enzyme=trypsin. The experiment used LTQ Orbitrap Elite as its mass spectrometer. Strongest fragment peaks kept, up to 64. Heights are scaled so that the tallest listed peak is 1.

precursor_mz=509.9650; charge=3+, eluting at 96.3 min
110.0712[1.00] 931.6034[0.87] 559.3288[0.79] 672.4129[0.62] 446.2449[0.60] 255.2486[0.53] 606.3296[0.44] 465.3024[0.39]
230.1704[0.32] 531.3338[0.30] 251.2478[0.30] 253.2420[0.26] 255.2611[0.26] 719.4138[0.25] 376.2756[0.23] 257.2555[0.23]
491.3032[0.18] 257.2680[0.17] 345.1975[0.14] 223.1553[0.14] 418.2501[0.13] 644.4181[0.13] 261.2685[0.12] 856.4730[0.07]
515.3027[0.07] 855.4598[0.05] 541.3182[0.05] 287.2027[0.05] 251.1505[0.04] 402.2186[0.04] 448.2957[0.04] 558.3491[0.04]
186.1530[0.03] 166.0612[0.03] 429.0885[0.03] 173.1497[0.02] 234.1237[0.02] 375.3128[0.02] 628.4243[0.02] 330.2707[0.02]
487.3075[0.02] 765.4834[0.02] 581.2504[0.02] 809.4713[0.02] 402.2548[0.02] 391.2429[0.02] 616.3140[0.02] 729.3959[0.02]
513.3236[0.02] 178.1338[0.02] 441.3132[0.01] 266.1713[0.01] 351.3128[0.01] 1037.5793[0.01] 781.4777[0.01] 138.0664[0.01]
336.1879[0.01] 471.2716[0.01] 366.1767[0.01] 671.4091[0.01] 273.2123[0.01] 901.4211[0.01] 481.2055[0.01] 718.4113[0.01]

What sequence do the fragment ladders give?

The neutral mass calculated from the precursor m/z 509.9650 and charge 3+ is 1526.873 Da.

y ladder (C-terminus first), start = water + proton (19.018):
y1 376.2756: +357.2578 = K(+229.16)
y2 491.3032: +115.0276 = D
y3 606.3296: +115.0264 = D
y4 719.4138: +113.0842 = L/I
y5 856.4730: +137.0592 = H
From the last y ion to the whole peptide (MH+): 671.41 = an unassigned stretch

b series, reading in from the N-terminus, initial value a proton (1.007):
b1 345.1975: +344.1902 = D with the terminal +229.16
b2 446.2449: +101.0474 = T
b3 559.3288: +113.0839 = L/I
b4 672.4129: +113.0841 = L/I
b5 809.4713: +137.0584 = H
b7 1037.5793: +228.1080 = tentatively D + L/I, or E + V, or M + P, order unknown
What is left from the last b ion to MH+ less water: 472.29 = tentatively D + K(+229.16), order unknown

Calculated mass 1526.871 Da; matched peptide [TMT6plex]-DTILHIDDK[TMT6plex]. The ladders do not distinguish L from I.

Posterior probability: 0.99
Ions assigned: 110.0712 imm H, 223.1553 int. LH-CO, 230.1704 cleaved tag, 251.1505 int. LH, 345.1975 b1, 366.1767 int. HID, 376.2756 y1, 418.2501 a2, 446.2449 b2, 481.2055 int. HIDD, 491.3032 y2, 531.3338 a3, 541.3182 b3-H2O, 559.3288 b3, 606.3296 y3, 644.4181 a4, 672.4129 b4, 719.4138 y4, 781.4777 a5, 809.4713 b5, 856.4730 y5, 1037.5793 b7